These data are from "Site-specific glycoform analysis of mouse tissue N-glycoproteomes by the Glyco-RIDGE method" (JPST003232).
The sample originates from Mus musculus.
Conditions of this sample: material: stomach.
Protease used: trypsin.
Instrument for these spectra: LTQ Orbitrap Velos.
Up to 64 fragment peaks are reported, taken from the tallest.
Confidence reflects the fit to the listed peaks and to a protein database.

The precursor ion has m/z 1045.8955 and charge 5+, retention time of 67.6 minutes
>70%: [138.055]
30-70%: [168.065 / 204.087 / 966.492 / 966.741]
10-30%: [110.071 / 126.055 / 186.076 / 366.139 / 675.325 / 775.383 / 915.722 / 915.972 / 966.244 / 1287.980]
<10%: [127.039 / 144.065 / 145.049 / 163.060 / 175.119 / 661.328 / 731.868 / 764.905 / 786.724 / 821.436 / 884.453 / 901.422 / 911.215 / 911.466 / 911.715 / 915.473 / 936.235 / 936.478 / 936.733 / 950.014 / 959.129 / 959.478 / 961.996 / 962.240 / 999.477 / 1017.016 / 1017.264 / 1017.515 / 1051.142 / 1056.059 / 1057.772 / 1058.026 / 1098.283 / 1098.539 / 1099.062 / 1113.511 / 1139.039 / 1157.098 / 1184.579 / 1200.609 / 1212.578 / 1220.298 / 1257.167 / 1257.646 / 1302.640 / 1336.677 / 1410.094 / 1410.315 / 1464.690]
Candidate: IRDQELEDNVHISPN(HexNAc3Hex5Fuc1)GSIITIVGTRPSNHGAYR picked at isotope +1, high
Modified residues: an N-glycan of composition HexNAc3Hex5Fuc1 on N15
Calculated monoisotopic mass: 5223.4213 Da
Share of listed intensity explained: 76%
Backbone bonds with an ion: 12 of 32
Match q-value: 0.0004
Fragment matches: 175.119: y1, 901.422: y8, 764.905: y14 2+, 821.436: y15 2+, 950.014: y18 2+, 1099.062: y21 2+, 884.453: b7, 999.477: b8, 1113.511: b9, 1212.578: b10, 675.325: b11 2+, 731.868: b12 2+, 775.383: b13 2+, 138.055: ox HexNAc fragment, 144.065: ox HexNAc fragment, 168.065: ox HexNAc-2H2O, 186.076: ox HexNAc-H2O, 204.087: ox HexNAc, 366.139: ox HexHexNAc, 915.473: Y0 4+, 966.244: Y1 4+, 1017.016: Y2 4+, 1220.298: Y0 3+, 1287.980: Y1 3+, 1336.677: Y1+Fuc 3+, 110.071: immonium H, 915.722: Y0 4+ 13C, 915.972: Y0 4+ 13C2, 966.492: Y1 4+ 13C, 966.741: Y1 4+ 13C2, 1017.264: Y2 4+ 13C, 1017.515: Y2 4+ 13C2